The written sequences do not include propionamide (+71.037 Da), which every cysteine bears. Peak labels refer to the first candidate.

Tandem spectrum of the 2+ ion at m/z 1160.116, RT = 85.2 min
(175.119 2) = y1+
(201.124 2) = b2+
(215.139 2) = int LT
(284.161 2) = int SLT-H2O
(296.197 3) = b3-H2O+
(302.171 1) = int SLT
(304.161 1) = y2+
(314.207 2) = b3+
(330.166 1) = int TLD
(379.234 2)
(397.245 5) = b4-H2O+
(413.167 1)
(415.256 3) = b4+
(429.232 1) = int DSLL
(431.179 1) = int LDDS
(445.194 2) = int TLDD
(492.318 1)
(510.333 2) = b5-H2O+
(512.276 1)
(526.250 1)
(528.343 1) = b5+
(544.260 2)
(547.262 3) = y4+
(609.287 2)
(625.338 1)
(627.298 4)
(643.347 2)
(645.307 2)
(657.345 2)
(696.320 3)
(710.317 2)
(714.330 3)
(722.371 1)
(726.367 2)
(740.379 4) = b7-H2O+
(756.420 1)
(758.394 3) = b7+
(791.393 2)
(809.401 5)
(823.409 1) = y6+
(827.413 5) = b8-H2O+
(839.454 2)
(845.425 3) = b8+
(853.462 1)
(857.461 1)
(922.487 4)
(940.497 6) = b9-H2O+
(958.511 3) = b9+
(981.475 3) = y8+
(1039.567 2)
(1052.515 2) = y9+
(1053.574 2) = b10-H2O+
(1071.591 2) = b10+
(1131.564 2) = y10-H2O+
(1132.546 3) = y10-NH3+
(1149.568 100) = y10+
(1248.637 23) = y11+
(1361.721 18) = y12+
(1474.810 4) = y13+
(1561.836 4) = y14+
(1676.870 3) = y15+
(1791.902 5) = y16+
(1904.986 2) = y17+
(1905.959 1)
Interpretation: LSLTLDDSLLVPAGTLYGWER
Posterior probability: 99%
Lower-ranked matches: none
Mods: none
Molecular formula: C106H167N25O33
Bond coverage: 16 of 20
Taxon: Bos taurus
Neutral mass: 2318.217 Da
Residues whose order the peaks leave open: L1-S2, G14-T15, L16-Y17, G18-W19

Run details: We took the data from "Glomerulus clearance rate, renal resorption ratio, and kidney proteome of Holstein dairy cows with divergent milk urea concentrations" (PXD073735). Material from Bos taurus was analysed. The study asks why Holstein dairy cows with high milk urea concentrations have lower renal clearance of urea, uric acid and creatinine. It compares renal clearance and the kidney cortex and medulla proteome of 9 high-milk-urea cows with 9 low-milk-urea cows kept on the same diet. Experimental condition: strain: German Holstein; material: kidney cortex and medulla; medium: total mixed ration, 15% crude protein. The digestion used trypsin. Note that the instrument was Q Exactive HF.